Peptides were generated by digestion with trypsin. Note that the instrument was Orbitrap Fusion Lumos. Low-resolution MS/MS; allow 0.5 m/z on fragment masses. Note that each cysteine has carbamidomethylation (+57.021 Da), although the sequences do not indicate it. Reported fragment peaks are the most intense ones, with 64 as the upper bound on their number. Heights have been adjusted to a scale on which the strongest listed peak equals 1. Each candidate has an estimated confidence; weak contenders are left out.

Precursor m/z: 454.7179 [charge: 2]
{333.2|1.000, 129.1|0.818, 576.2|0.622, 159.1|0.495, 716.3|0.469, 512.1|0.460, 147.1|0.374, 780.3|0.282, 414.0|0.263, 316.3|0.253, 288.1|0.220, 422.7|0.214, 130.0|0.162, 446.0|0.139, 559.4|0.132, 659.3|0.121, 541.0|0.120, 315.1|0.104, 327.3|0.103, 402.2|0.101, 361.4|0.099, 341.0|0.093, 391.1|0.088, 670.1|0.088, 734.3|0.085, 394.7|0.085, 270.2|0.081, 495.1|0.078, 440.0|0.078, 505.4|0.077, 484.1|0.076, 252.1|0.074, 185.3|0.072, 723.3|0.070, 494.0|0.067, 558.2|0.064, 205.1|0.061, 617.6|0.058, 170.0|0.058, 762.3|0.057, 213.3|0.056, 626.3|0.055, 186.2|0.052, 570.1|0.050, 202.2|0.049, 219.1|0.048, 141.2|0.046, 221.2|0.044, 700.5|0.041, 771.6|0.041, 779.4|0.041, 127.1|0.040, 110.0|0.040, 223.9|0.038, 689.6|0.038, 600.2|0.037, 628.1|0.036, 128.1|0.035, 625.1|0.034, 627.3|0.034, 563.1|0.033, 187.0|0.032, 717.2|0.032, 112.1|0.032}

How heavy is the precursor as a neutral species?
Neutral mass = 2 × (m/z − 1.00728) = 907.421 Da.

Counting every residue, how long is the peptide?
8 residues long.

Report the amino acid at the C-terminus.
Lysine, symbol K.

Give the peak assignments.
y1 +K (147.1), y4 +GDW (505.4), y5 +A (576.2), y6 +M[Oxidation] (723.3), y7 +G (780.3), y7++ (391.1), y1-H2O (129.1), a7 (734.3), b3-H2O or y2-H2O (315.1), y2 or b3 (333.2), precursor-H2O++ (446.0), imm W (159.1)

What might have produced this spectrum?
KGM[Oxidation]AGDWK
Probability: 99%

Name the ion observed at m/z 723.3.
The ion y6 accounts for m/z 723.3: the last 6 residues (MAGDWK), charge 1+.

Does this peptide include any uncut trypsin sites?
missed=1; after K1.